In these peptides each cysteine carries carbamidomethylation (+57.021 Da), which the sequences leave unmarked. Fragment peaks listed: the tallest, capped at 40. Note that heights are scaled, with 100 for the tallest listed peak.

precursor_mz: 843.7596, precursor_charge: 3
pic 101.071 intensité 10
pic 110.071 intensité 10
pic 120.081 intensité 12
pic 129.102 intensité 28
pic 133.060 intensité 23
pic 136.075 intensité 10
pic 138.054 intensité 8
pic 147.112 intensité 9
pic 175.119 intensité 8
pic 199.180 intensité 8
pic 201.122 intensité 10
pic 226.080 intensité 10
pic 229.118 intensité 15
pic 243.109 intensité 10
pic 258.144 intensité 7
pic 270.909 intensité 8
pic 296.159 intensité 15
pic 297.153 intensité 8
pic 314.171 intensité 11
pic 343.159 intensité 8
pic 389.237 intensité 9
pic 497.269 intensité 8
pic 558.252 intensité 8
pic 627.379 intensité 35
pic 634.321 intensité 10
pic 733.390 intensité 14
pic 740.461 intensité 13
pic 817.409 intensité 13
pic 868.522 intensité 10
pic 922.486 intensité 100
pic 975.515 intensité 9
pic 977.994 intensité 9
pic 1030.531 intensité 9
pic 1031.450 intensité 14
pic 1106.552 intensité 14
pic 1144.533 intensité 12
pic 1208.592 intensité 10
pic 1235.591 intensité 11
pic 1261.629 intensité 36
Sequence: IDNQSQPLGNKVEMEIVNMLEK - almost certain
Monoisotopic mass: 2528.2615 Da
Precursor error: -1.8 ppm
Cleavages seen: 13 of 21
Source protein: Tropomodulin-1 (Tmod1, P49813)
Neutral mass: 2528.257 Da
Peak annotations: imm Q 101.071; y1-H2O 129.102; y1 147.112; a2 201.122; b2 229.118; internal-NQ 243.109; y2-H2O 258.144; b3 343.159; y3 389.237; b5 558.252; y5 634.321; y6 733.390; y14^2 817.409; y16^2 922.486; y8 975.515; y17-NH3^2 977.994; y9 1106.552; y21^2 1208.592; y10 1235.591

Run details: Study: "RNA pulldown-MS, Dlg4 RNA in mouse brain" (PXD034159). Organism: Mus musculus. Conditions of this sample: material: brain lysate; extract: RNA pulldown eluate (biotin elution). The proteins had been digested by trypsin. What were the spectra measured on? Q Exactive HF.